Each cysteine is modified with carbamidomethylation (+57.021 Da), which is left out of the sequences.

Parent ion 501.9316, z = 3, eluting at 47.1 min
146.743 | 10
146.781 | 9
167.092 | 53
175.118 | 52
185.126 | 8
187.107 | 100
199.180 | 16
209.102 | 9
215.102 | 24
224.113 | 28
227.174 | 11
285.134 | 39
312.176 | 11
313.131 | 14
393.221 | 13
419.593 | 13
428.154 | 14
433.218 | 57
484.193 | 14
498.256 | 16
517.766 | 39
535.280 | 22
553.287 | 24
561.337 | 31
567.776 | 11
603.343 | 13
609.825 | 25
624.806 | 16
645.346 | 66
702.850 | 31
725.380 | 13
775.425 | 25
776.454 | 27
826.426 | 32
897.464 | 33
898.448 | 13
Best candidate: DVAIAHATGAVWHR - 99%
Modified residues: none; Share of listed intensity explained: 50%; Bonds covered: 10 of 13; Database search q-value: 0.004; Precursor neutral mass: 1502.773 Da; Cleavage: one end was not made by the enzyme; Order not fixed by the main ion series: D1-V2, G9-V11
Peaks accounted for:
146.743 | 10 [n/a]
146.781 | 9 [n/a]
167.092 | 53 [n/a]
175.118 | 52 [y1]
185.126 | 8 [int(AI)]
187.107 | 100 [a2]
199.180 | 16 [n/a]
209.102 | 9 [int(AH)]
215.102 | 24 [b2]
224.113 | 28 [n/a]
227.174 | 11 [n/a]
285.134 | 39 [n/a]
312.176 | 11 [y2]
313.131 | 14 [n/a]
393.221 | 13 [int(AIAH)]
419.593 | 13 [n/a]
428.154 | 14 [n/a]
433.218 | 57 [n/a]
484.193 | 14 [n/a]
498.256 | 16 [y3]
517.766 | 39 [y9(2+)]
535.280 | 22 [n/a]
553.287 | 24 [y10(2+)]
561.337 | 31 [n/a]
567.776 | 11 [n/a]
603.343 | 13 [n/a]
609.825 | 25 [y11(2+)]
624.806 | 16 [n/a]
645.346 | 66 [y12(2+)]
702.850 | 31 [n/a]
725.380 | 13 [y6]
775.425 | 25 [n/a]
776.454 | 27 [n/a]
826.426 | 32 [y7]
897.464 | 33 [y8]
898.448 | 13 [n/a]

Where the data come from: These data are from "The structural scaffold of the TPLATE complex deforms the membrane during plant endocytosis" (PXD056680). The sample originates from Arabidopsis thaliana. Protein digestion was performed with trypsin.